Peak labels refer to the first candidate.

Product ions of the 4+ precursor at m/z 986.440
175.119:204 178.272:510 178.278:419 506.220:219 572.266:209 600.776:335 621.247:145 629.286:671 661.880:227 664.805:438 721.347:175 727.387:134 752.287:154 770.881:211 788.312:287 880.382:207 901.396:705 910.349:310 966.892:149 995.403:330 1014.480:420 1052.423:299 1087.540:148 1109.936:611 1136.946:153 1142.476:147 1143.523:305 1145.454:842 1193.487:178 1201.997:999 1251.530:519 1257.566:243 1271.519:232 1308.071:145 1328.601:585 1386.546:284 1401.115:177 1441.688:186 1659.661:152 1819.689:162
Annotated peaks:
y_1 175.119
y_4 506.220
y_5 621.247
y_6 752.287
y_7 880.382
y_8 995.403
y_9 1142.476
y_10 1271.519
y_11 1386.546
y_13 1659.661
y_14 1819.689
y_14^2 910.349
y_15^2 966.892
y_17^2 1052.423
y_18^2 1109.936
y_19^2 1145.454
y_20^2 1201.997
y_21^2 1251.530
y_22^2 1308.071
b_7 788.312
b_8 901.396
b_9 1014.480
b_10 1143.523
b_12 1257.566
b_13 1328.601
b_14 1441.688
y_19-NH3^2 1136.946
y_20-NH3^2 1193.487
Call: PDVTDEMILEGGALVLADNGIC[Carbamidomethyl]C[Carbamidomethyl]IDEFDKMDESDR
Confidence in the match: likely, 65%
Close rivals: DPVTDEMILEGGALVLADNGIC[Carbamidomethyl]C[Carbamidomethyl]IDEFDKMDESDR - unlikely, 10%
The peaks leave doubt about the order of one residue pair.
Measured neutral mass: 3941.731 Da

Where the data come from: Species: Saccharomyces cerevisiae. Experimental condition: run type: fraction series; material: purified MCM2-7 double hexamer-Sld3/Sld7 protein complex; treatment: BS3 crosslinking; dose: 5 mM BS3; extract: tryptic peptides, size exclusion enriched crosslinked peptides; fraction: SEC fraction 7. The proteins had been digested by trypsin. Instrument of acquisition: Orbitrap Fusion Lumos.